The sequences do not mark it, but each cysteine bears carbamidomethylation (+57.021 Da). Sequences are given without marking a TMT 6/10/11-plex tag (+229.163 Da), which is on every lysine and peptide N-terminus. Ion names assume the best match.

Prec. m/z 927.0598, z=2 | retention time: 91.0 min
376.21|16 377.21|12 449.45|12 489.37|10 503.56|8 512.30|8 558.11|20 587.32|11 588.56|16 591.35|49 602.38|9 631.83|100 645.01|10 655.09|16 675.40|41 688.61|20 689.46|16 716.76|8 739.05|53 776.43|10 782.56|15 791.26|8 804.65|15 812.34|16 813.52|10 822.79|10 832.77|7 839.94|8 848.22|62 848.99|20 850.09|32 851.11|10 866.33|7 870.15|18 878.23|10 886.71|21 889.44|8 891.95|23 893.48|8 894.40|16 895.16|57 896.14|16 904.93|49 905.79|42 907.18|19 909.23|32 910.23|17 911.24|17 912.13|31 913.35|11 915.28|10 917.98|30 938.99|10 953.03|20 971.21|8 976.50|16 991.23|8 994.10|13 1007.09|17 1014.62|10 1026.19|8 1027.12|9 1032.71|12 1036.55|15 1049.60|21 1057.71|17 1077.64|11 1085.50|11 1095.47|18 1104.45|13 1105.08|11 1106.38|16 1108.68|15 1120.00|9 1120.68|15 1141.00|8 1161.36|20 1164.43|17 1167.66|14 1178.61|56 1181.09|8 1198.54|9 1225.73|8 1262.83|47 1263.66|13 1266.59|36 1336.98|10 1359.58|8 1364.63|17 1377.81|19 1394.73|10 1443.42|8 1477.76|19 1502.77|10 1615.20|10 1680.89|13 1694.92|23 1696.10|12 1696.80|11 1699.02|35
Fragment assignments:
ion	m/z
y1 +K	376.21
y2 +I	489.37
y3 +W	675.40
y6 +KTE	1262.83
y6^2	631.83
y7 +D	1377.81
y8^2 +V	739.05
b1 +F	377.21
b3 +VD	591.35
b5 +KT	1049.60
b6 +E	1178.61
b7 +W	1364.63
b8 +I	1477.76
parent-H2O^2	917.98
y6 M+1	1263.66
Interpretation: FVDKTEWIK - confident, 99%
Calculated monoisotopic mass: 1852.1067 Da | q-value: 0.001 | Order not shown by the fragments: K4-T5

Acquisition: The biological source of the sample is Homo sapiens. Proteolytic enzyme: trypsin. The fragmentation method was CID, and the measurements were made on Orbitrap Fusion Lumos. Fragments were measured at unit resolution, so match them within 0.5 m/z.